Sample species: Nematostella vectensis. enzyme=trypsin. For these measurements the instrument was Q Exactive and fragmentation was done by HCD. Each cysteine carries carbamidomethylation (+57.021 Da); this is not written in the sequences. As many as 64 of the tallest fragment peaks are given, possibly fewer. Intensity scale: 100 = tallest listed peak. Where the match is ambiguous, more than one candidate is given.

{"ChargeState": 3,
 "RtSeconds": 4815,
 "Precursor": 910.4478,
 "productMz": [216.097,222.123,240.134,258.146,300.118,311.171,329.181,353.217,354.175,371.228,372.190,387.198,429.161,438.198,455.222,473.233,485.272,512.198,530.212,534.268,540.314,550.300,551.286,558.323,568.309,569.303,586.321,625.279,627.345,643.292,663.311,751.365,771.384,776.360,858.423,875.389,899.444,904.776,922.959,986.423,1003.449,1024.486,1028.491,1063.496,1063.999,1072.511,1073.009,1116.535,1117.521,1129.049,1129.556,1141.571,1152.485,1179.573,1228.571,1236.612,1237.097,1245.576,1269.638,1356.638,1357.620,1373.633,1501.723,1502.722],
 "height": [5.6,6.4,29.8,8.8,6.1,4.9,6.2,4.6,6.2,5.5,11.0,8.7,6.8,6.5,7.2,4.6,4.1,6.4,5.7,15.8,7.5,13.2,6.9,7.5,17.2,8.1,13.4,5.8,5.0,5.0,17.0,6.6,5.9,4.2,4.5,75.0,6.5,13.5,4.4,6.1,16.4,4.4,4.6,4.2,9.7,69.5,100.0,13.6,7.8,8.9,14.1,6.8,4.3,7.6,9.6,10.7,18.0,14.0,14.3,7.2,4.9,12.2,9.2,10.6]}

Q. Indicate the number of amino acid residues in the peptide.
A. 23 residues.

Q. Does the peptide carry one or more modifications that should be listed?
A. No modification to report.

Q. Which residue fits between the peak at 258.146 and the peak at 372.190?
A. Observed 114.044, residue mass 114.043, matched to asparagine (N).

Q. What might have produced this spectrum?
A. {"EKNTLPSDETIKQELQPDEFPDR": "99%"}

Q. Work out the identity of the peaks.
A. internal-NT = 216.097; b2-H2O = 240.134; b2 = 258.146; internal-PSD = 300.118; internal-NTL-H2O = 311.171; internal-NTL = 329.181; b3-H2O = 354.175; b3 = 372.190; y3 = 387.198; internal-PSDE = 429.161; y7++ = 438.198; b4-H2O = 455.222; b4 = 473.233; internal-PSDET = 530.212; y4 = 534.268; a5 = 558.323; b5-H2O = 568.309; b5 = 586.321; internal-PSDETI = 643.292; y5 = 663.311; y12++ = 751.365; y14++ = 858.423; y7 = 875.389; precursor-NH3+++ = 904.776; y15++ = 922.959; y8-NH3 = 986.423; y8 = 1003.449; y18-H2O++ = 1063.496; y18-NH3++ = 1063.999; y18++ = 1072.511; y18++ isotope = 1073.009; y9 = 1116.535; y19++ = 1129.049; y19++ isotope = 1129.556; y20++ = 1179.573; y21++ = 1236.612; y10 = 1245.576; y11 = 1373.633; y12 = 1501.723; y12 isotope = 1502.722

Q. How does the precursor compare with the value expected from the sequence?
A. Expected m/z 910.4470; deviation +0.9 ppm.

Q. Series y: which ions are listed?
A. y3, y4, y5, y7, y8, y9, y10, y11, y12, y14, y15, y18, y19, y20 and y21.